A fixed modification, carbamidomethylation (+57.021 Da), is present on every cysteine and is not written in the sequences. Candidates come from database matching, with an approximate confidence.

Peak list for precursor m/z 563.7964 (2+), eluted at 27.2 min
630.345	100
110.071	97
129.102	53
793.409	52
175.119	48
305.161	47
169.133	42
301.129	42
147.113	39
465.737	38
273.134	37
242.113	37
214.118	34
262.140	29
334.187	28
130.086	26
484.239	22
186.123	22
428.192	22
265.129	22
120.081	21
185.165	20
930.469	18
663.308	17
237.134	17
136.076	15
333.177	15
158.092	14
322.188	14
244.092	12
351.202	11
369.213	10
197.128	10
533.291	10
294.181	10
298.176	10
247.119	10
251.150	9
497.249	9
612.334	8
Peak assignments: 147.11: y1, 262.14: y2, 333.18: y3, 533.29: y5, 630.35: y6, 793.41: y7, 930.47: y8, 465.74: y8++, 197.13: b2, 334.19: b3, 497.25: b4, 129.10: y1-H2O, 130.09: y1-NH3, 612.33: y6-H2O, 169.13: a2, 237.13: VH internal, 273.13: HY-CO internal, 298.18: PSL internal, 301.13: HY internal, 369.21: PSLA internal, 484.24: PSLAD internal, 110.07: H immonium, 136.08: Y immonium
What it could be:
  PVHYPSLADK	confident, 99%
Modified residues: none; Chemical formula: C52H79N13O15; Monoisotopic mass: 1125.5819 Da; Error: -3.2 ppm; Bond coverage: 7 of 9; Protein match: Aldehyde oxidase (AOX1, Q06278); Position in protein: 539-548; Stretches of unproven order: P1-V2, S6-L7

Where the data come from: Sample: Homo sapiens. Sample details: clinical group: histologically normal; time: adult; material: liver; extract: basic reversed-phase peptide fractionation; method: basic reversed-phase fractionation, LTQ Orbitrap Velos; fraction: 21. Fragmented by HCD.